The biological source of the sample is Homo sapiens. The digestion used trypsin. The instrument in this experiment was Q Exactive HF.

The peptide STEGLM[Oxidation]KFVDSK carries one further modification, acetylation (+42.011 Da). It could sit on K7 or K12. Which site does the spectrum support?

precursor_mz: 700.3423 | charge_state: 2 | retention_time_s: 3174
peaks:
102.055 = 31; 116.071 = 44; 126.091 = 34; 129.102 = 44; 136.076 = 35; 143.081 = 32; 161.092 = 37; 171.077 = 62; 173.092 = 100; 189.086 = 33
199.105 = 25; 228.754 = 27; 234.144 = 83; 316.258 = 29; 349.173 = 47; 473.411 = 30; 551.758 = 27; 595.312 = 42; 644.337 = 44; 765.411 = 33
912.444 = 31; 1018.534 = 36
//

Ion evidence (y2 at 234.144, y3 at 349.173 and y5 at 595.312) fits K7, not K12. The position is K7, as in STEGLM[Oxidation]K[Acetyl]FVDSK.

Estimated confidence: 0.99
Peak annotations:
y2 234.14
y3 349.17
y5 595.31
y6 765.41
y7 912.44
b2 189.09
y1-H2O 129.10
b2-H2O 171.08
a2 161.09
imm E 102.06
imm K(ac)-NH3 126.09